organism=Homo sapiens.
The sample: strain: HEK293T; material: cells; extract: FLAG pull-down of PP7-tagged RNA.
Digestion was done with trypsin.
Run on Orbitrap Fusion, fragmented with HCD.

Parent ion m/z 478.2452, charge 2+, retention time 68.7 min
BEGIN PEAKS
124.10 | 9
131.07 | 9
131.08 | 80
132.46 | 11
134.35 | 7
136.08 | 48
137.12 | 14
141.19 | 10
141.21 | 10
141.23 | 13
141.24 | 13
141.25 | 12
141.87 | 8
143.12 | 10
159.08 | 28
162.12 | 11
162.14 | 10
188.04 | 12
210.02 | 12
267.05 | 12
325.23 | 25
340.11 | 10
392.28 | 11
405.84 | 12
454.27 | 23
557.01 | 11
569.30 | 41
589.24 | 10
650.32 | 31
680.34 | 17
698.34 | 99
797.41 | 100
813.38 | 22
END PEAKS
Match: SAVEDEGLK(+8.01) 99%
PTMs: a heavy SILAC label on K9 | Theoretical neutral mass: 954.4749 Da | Precursor error: +0.9 ppm | Share of listed intensity explained: 57% | Backbone bonds with an ion: 5 of 8 | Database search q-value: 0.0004 | Neutral mass: 954.476 Da | Stretches of unproven order: S1-A2, G7-K9
Matched peaks: 325.23 (y(3)+), 454.27 (y(4)+), 569.30 (y(5)+), 698.34 (y(6)+), 797.41 (y(7)+), 159.08 (b(2)+), 137.12 (y(1)-H2O+), 680.34 (y(6)-H2O+), 131.08 (a(2)+)